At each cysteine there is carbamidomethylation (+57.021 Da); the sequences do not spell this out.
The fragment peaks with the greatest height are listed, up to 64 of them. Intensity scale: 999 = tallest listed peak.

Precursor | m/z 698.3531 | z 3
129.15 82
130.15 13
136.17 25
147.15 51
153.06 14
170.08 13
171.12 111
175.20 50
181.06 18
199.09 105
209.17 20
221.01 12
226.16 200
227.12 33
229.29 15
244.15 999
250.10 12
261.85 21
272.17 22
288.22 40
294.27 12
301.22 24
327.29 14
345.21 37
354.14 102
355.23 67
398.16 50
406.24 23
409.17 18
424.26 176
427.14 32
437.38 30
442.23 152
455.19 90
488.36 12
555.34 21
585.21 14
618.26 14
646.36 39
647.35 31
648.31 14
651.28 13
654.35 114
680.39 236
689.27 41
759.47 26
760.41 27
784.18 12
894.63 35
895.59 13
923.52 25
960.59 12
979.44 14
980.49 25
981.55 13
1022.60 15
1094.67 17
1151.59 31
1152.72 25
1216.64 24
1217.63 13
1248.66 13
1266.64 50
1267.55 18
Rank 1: PKQPPKPPQIHYCDVCK selected as M+1 85%
Elemental formula: C93H146N26O25S2 | Theoretical neutral mass: 2091.0394 Da | Share of listed intensity explained: 15% | Backbone bonds with an ion: 4 of 16 | Neutral mass: 2092.037 Da (M+1 peak)
Annotation:
129.15 82 y1-H2O
130.15 13 n/a
136.17 25 immonium Y
147.15 51 y1
153.06 14 n/a
170.08 13 n/a
171.12 111 n/a
175.20 50 n/a
181.06 18 n/a
199.09 105 n/a
209.17 20 b2-NH3
221.01 12 n/a
226.16 200 b2
227.12 33 n/a
229.29 15 n/a
244.15 999 n/a
250.10 12 n/a
261.85 21 n/a
272.17 22 n/a
288.22 40 n/a
294.27 12 n/a
301.22 24 n/a
327.29 14 n/a
345.21 37 n/a
354.14 102 b3
355.23 67 n/a
398.16 50 n/a
406.24 23 y3
409.17 18 n/a
424.26 176 n/a
427.14 32 n/a
437.38 30 n/a
442.23 152 n/a
455.19 90 n/a
488.36 12 n/a
555.34 21 n/a
585.21 14 n/a
618.26 14 n/a
646.36 39 n/a
647.35 31 n/a
648.31 14 n/a
651.28 13 n/a
654.35 114 n/a
680.39 236 n/a
689.27 41 n/a
759.47 26 n/a
760.41 27 n/a
784.18 12 n/a
894.63 35 n/a
895.59 13 n/a
923.52 25 n/a
960.59 12 n/a
979.44 14 n/a
980.49 25 b9-H2O
981.55 13 b9-H2O iso1
1022.60 15 n/a
1094.67 17 n/a
1151.59 31 n/a
1152.72 25 n/a
1216.64 24 n/a
1217.63 13 n/a
1248.66 13 n/a
1266.64 50 n/a
1267.55 18 n/a

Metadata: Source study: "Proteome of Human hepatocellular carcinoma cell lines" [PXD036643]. Taxon: Homo sapiens. Conditions of this sample: run type: fraction series; strain: HCCLM3; material: cultured cells; health: hepatocellular carcinoma; medium: DMEM with 10% fetal bovine serum; extract: whole-cell lysate tryptic peptides, high-pH reversed-phase fractionated; fraction: 4. For digestion, trypsin was used. Mass spectrometer: Q Exactive HF. Fragmentation method: HCD. Low-resolution MS/MS; allow 0.5 m/z on fragment masses.